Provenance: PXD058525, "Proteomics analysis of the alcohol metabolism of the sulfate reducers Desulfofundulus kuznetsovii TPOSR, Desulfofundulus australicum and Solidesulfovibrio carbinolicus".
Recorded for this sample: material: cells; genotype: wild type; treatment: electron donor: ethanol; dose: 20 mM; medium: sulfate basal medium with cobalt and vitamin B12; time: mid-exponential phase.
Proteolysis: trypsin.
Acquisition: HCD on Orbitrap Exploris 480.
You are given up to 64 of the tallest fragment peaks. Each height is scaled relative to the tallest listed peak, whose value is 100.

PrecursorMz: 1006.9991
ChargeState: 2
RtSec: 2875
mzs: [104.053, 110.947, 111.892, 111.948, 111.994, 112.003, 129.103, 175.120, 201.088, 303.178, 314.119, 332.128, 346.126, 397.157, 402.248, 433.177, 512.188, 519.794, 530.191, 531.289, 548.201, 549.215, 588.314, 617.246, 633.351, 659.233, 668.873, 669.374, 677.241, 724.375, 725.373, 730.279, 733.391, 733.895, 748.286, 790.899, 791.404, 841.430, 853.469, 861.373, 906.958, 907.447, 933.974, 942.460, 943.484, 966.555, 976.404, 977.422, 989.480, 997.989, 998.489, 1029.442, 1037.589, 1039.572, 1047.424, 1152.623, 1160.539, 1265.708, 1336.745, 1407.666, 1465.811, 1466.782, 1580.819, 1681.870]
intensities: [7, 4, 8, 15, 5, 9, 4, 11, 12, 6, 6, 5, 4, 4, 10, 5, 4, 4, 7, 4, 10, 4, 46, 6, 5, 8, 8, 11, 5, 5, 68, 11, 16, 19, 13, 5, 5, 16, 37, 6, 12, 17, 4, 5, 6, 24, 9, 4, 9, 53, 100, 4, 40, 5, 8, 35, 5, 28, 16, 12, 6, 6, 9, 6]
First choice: EAMTDEALDALKHGEVQR [high]
Modifications: none
Molecular formula: C83H137N25O31S
Calculated mass: 2011.9633 Da
Precursor mass error: +10.1 ppm
Matched intensity: 84%
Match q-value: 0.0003
Specificity: one end was not made by the enzyme
Order taken from the database: none
Labelled peaks: 104.053 (immonium M), 175.120 (y(1)), 201.088 (b(2)), 303.178 (y(2)), 314.119 (b(3)-H2O), 332.128 (b(3)), 346.126 (TDE internal), 402.248 (y(3)), 433.177 (b(4)), 530.191 (b(5)-H2O), 531.289 (y(4)), 548.201 (b(5)), 588.314 (y(5)), 633.351 (y(11)++), 659.233 (b(6)-H2O), 668.873 (y(12)++), 669.374 (y(12)++ M+1), 677.241 (b(6)), 724.375 (y(13)-H2O++), 725.373 (y(6)), 730.279 (b(7)-H2O), 733.391 (y(13)++), 733.895 (y(13)++ M+1), 748.286 (b(7)), 790.899 (y(14)++), 791.404 (y(14)++ M+1), 841.430 (y(15)++), 853.469 (y(7)), 861.373 (b(8)), 906.958 (y(16)++), 942.460 (y(17)++), 966.555 (y(8)), 976.404 (b(9)), 997.989 (precursor-H2O++), 998.489 (precursor-NH3++), 1037.589 (y(9)), 1047.424 (b(10)), 1152.623 (y(10)), 1265.708 (y(11)), 1336.745 (y(12)), 1407.666 (b(13)-H2O), 1580.819 (y(14)), 1681.870 (y(15))